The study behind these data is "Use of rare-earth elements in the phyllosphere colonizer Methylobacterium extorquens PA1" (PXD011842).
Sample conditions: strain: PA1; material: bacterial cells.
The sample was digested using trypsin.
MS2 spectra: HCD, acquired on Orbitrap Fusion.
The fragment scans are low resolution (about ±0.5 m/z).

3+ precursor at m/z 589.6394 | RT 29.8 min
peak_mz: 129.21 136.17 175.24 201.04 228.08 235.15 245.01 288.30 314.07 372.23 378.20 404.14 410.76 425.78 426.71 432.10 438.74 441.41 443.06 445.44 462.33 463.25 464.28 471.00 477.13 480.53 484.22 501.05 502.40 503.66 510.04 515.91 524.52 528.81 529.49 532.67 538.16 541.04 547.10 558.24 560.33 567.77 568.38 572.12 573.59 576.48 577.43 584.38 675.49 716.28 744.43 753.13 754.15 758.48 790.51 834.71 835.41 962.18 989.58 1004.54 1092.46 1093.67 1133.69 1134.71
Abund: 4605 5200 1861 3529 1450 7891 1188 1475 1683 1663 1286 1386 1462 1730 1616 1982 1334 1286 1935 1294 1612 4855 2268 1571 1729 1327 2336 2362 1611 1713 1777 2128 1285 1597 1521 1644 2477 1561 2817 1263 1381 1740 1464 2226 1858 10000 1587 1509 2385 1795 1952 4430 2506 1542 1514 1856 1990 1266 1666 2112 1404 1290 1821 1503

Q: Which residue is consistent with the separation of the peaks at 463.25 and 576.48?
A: Spacing 113.23 -> leucine or isoleucine (L/I), residue mass 113.08.

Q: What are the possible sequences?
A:
1. VYSGKVESGANVINSSR | 0.99

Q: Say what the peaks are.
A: 576.48: y5+, 235.15: a2+, 136.17: imm. Y, 463.25: y4+, 753.13: y15++, 547.10: b11++, 675.49: y6+, 1004.54: y10+, 175.24: y1+, 834.71: y16++, 1133.69: y11+, 567.77: y11++, 425.78: b8++, 577.43: y5+ iso1, 1134.71: y11+ iso1, 1092.46: b11+, 445.44: b9-H2O++ or y4-H2O+

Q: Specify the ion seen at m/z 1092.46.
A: The peak at m/z 1092.46 is b11+: the first 11 residues (VYSGKVESGAN), charge 1+.

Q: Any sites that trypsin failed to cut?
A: 1, after K5.